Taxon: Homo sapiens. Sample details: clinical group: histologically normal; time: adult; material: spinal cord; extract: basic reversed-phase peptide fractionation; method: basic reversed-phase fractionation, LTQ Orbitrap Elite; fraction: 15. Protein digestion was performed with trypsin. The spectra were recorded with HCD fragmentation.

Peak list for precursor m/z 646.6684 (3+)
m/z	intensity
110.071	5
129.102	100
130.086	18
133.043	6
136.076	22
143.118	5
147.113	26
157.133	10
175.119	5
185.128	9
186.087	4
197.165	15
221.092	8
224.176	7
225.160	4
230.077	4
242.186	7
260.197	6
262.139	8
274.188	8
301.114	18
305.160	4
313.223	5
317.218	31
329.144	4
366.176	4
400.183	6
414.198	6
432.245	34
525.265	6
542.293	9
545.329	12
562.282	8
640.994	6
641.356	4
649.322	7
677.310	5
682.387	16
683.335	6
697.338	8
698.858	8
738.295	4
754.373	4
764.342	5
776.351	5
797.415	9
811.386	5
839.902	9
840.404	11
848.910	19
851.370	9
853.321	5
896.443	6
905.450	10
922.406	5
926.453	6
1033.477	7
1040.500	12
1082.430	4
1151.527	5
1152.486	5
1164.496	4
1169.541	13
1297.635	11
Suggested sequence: KLANDVKENEDHLN(+0.98)GLK
Estimated probability: 99%
Chemical formula: C82H136N24O30
Monoisotopic mass: 1936.9854 Da
Cleavages seen: 15 of 16
Neutral mass: 1936.983 Da
Ion assignments: 110.071 immonium H | 129.102 y1-H2O+ | 130.086 y1-NH3+ | 147.113 y1+ | 157.133 int(LA-CO) | 185.128 int(LA) | 186.087 int(AN) | 224.176 b2-H2O+ | 225.160 b2-NH3+ | 230.077 int(ND) | 242.186 b2+ | 260.197 y2+ | 301.114 int(AND) | 313.223 b3+ | 317.218 y3+ | 329.144 int(NDV) | 366.176 int(DHL) | 400.183 int(ANDV) | 414.198 int(LAND) | 432.245 y4+ | 525.265 b5-NH3+ | 542.293 b5+ | 545.329 y5+ | 640.994 parent-NH3+++ | 641.356 b6+ | 649.322 y11++ | 682.387 y6+ | 697.338 b12++ | 698.858 y12++ | 797.415 y7+ | 811.386 b14++ | 839.902 b15++ | 840.404 y15-NH3++ | 848.910 y15++ | 896.443 b16++ | 905.450 y16++ | 926.453 y8+ | 1040.500 y9+ | 1151.527 y10-H2O+ | 1169.541 y10+ | 1297.635 y11+